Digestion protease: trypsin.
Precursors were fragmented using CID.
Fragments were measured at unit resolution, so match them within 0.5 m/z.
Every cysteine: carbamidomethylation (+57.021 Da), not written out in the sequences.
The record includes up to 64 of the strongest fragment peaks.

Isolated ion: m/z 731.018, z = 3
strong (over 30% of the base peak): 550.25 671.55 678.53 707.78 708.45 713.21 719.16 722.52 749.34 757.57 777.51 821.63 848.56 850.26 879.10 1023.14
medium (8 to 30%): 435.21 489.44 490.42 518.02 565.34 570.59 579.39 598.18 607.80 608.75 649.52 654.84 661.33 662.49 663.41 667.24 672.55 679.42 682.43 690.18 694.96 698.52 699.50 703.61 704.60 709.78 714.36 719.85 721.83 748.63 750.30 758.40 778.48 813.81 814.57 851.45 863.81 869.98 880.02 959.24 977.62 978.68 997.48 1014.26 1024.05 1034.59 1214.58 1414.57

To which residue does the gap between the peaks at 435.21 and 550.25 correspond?
Difference 115.04, in line with aspartate (D) (residue mass 115.03).

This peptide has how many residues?
Number of residues: 19.

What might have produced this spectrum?
#1 KHSIVLVAEGCM[Oxidation]TAQDCQK (almost certain, 99%)

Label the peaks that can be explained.
* 435.21 = y3
* 550.25 = y4
* 749.34 = y6
* 850.26 = y7
* 997.48 = y8
* 579.39 = y9^2+
* 1214.58 = y10
* 607.80 = y10^2+
* 1414.57 = y12
* 707.78 = y12^2+
* 813.81 = y14^2+
* 565.34 = b5
* 678.53 = b6
* 777.51 = b7
* 848.56 = b8
* 977.62 = b9
* 489.44 = b9^2+
* 1034.59 = b10
* 518.02 = b10^2+
* 598.18 = b11^2+
* 671.55 = b12^2+
* 721.83 = b13^2+
* 821.63 = b15^2+
* 879.10 = b16^2+
* 959.24 = b17^2+
* 1023.14 = b18^2+
* 869.98 = b16-H2O^2+
* 661.33 = b6-NH3 or y5-NH3
* 757.57 = b14^2+ or y13^2+
* 679.42 = b6 13C
* 750.30 = y6 13C
* 778.48 = b7 13C
* 851.45 = y7 13C
* 978.68 = b9 13C

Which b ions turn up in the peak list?
b5, b6, b7, b8, b9, b10, b11, b12, b13, b15, b16, b17 and b18.

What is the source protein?
ATP-dependent 6-phosphofructokinase (pfkA, A6QHN3), residues 216 to 234.

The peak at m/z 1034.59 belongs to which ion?
At m/z 1034.59 the ion is b10, which denotes the first 10 residues (KHSIVLVAEG), charge 1+.